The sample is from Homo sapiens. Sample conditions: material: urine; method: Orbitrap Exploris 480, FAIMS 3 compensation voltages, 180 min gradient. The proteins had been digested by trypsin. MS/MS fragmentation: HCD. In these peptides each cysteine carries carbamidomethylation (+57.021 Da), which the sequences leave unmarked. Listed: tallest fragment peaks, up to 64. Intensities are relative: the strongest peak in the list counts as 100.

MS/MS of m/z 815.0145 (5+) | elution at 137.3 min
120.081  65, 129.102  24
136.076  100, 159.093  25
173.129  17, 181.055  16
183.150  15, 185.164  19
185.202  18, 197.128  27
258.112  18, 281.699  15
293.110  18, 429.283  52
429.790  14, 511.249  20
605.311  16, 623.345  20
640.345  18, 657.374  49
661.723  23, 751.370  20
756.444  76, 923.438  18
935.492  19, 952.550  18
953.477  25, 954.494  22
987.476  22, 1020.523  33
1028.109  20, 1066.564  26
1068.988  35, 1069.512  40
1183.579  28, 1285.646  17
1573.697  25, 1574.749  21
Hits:
1. KNPFGLVPVLENSQGQLIYESAITCEYLDEAYPGKK, 90%
Calculated mass: 4070.0347 Da; Precursor error: +0.4 ppm; Matched intensity: 56%; Backbone bonds with an ion: 9 of 35; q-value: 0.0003; Source protein: Glutathione S-transferase omega-1 (GSTO1, P78417); Residues: 66-101; Taxon: Homo sapiens; Measured neutral mass: 4070.036 Da
What each peak is:
429.283	y4
1020.523	y9
1183.579	y10
1573.697	y13
987.476	y17²⁺
1068.988	y18²⁺
657.374	b6
756.444	b7
952.550	b9
129.102	y1-H2O
640.345	b6-NH3
197.128	VP internal
293.110	YE internal
120.081	immonium F
136.076	immonium Y